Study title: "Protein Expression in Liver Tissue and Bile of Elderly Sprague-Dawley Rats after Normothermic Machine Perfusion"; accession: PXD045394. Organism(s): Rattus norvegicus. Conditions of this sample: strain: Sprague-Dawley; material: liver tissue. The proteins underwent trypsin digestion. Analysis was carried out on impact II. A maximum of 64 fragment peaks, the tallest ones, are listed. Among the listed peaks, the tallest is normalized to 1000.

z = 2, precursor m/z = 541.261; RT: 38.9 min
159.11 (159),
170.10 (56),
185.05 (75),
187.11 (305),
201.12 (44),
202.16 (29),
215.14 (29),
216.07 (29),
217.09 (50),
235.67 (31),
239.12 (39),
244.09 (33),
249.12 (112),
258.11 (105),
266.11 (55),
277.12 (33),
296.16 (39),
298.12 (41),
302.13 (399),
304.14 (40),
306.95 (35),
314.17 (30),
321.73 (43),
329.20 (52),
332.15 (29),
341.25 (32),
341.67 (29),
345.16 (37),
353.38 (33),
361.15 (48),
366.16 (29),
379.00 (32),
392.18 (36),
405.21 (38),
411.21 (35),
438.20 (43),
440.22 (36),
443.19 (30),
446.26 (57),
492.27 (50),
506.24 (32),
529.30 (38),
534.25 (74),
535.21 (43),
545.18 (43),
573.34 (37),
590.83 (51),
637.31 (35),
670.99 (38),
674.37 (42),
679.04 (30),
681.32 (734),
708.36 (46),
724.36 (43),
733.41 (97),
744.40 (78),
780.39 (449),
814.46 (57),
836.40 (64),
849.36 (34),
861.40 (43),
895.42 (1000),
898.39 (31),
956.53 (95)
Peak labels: a2 (159.11) | b2 (187.11) | FE-28 internal (249.12) | FE internal (277.12) | b3 (302.13) | y3 (405.21) | y4 (534.25) | y5 (681.32) | y6 (780.39) | y7 (895.42)
Proposed peptide: SVDVFEETR - firm
Elemental formula: C46H72N12O18
Matched intensity: 58%
Cleavages seen: 5 of 8
Organism: Rattus norvegicus
Cleavage: one end was not made by the enzyme
Residues the ladder does not order: S1-V2, E7-R9